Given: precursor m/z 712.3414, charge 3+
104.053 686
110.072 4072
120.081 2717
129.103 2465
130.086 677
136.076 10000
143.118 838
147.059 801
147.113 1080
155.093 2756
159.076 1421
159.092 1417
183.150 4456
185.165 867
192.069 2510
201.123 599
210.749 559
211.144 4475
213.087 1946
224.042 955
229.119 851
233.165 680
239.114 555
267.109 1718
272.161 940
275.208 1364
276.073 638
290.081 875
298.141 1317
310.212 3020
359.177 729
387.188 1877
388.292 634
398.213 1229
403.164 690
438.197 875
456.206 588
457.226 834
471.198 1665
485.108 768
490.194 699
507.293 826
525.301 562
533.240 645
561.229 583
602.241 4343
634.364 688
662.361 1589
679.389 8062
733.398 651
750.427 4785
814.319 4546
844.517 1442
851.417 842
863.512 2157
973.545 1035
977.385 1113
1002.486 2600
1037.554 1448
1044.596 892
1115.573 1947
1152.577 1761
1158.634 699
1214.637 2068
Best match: HEGFMPDYNAEDLDIIKK
How sure: firm
PTMs: none
Monoisotopic mass: 2134.0041 Da
Error: -0.8 ppm
Explained intensity: 37%
Cleavages seen: 10 of 17
Species: Bacillus subtilis
Measured neutral mass: 2134.002 Da
Order not fixed by the main ion series: H1-E2, G3-F4, P6-D7, A10-E11, D12-I15
Fragment assignments:
104.053 imm. M
110.072 imm. H
120.081 imm. F
129.103 y(1)-H2O
130.086 y(1)-NH3
136.076 imm. Y
147.113 y(1)
239.114 a(2)
267.109 b(2)
275.208 y(2)
388.292 y(3)
471.198 b(4)
490.194 internal PDYN
561.229 internal PDYNA
602.241 b(5)
814.319 b(7)
844.517 y(7)
977.385 b(8)
1044.596 y(9)
1158.634 y(10)

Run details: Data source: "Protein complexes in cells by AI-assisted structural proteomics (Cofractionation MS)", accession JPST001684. The material is from Bacillus subtilis subsp. subtilis str. 168. Conditions of this sample: strain: 168. Peptides were generated by digestion with trypsin. Instrument used: Q Exactive.